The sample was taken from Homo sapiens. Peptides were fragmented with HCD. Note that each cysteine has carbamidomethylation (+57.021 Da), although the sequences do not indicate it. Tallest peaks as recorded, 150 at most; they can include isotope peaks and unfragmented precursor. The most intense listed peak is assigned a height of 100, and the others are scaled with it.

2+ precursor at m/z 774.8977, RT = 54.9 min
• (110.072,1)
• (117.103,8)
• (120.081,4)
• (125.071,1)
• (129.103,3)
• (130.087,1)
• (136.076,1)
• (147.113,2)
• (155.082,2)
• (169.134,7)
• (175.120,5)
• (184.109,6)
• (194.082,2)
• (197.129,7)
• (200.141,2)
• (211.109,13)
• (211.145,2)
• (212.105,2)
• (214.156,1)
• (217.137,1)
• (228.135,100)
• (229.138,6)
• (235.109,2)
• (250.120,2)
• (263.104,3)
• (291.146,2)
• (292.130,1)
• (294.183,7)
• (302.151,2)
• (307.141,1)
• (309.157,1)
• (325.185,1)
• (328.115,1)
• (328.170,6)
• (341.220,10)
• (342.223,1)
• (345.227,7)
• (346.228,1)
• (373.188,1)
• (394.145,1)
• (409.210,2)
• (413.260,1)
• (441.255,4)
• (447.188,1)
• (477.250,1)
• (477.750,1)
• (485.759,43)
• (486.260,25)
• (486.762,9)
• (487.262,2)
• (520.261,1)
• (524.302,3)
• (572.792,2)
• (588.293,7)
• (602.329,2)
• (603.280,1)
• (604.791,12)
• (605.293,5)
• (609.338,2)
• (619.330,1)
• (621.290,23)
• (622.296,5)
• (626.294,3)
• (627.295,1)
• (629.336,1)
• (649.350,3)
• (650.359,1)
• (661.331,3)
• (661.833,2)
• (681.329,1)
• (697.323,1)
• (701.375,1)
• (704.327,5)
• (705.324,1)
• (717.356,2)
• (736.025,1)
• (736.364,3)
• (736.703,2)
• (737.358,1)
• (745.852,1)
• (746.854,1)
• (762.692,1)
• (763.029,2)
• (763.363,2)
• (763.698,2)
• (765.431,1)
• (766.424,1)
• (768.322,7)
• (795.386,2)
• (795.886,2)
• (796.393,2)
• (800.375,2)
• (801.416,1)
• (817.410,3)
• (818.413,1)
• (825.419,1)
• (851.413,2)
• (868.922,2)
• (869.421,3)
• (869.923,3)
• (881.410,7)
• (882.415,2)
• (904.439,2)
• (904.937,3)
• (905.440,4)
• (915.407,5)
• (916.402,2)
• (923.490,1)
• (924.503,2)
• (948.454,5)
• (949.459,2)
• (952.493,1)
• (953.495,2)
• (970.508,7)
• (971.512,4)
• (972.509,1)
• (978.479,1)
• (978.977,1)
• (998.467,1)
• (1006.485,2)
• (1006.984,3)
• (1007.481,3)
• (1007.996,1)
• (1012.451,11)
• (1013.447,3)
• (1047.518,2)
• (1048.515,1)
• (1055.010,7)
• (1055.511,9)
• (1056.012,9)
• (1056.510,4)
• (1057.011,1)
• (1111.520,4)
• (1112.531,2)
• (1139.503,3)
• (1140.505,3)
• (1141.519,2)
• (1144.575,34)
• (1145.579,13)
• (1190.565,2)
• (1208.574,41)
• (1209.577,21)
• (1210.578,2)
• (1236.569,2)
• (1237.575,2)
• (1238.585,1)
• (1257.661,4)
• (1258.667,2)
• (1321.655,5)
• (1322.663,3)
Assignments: 147.113 (y1+), 294.183 (y2+), 409.210 (y3+), 621.290 (y5+), 768.322 (y6+), 881.410 (y7+), 1012.451 (y8+), 1111.520 (y9+), 1208.574 (y10+), 604.791 (y10++), 1321.655 (y11+), 661.331 (y11++), 228.135 (b2+), 341.220 (b3+), 129.103 (y1-H2O+), 130.087 (y1-NH3+), 603.280 (y5-H2O+), 704.327 (y6-CH4SO+), 817.410 (y7-CH4SO+), 948.454 (y8-CH4SO+), 1047.518 (y9-CH4SO+), 1144.575 (y10-CH4SO+), 1190.565 (y10-H2O+), 572.792 (y10-CH4SO++), 1257.661 (y11-CH4SO+), 629.336 (y11-CH4SO++), 211.109 (b2-NH3+), 200.141 (a2+), 169.134 (int(PV-CO)), 197.129 (int(PV)), 211.145 (int(IP)), 235.109 (int(DF-CO)), 263.104 (int(DF)), 328.115 (int(PDD)), 328.170 (int(PVM)), 441.255 (int(IPVM)), 588.293 (int(PVMLM[Oxidation])), 120.081 (imm(F)), 229.138 (b2+ M+1), 342.223 (b3+ M+1), 605.293 (y10++ M+1), 622.296 (y5+ M+1), 661.833 (y11++ M+1), 705.324 (y6-CH4SO+ M+1), 818.413 (y7-CH4SO+ M+1), 882.415 (y7+ M+1), 949.459 (y8-CH4SO+ M+1), 1013.447 (y8+ M+1), 1048.515 (y9-CH4SO+ M+1), 1112.531 (y9+ M+1), 1145.579 (y10-CH4SO+ M+1), 1209.577 (y10+ M+1), 1210.578 (y10+ M+2), 1258.667 (y11-CH4SO+ M+1), 1322.663 (y11+ M+1)
Match: VQIPVMLM[Oxidation]PDDFK
Match confidence: 0.99
PTMs: oxidation on M8; Molecular formula: C70H113N15O20S2; Theoretical neutral mass: 1547.7728 Da; Precursor error: +5.2 ppm; Bond coverage: 10 of 12; Protein: Phosphatidylinositol 5-phosphate 4-kinase type-2 alpha (PIP4K2A, P48426); Observed mass: 1547.781 Da; Order not fixed by the main ion series: V1-Q2, P9-D10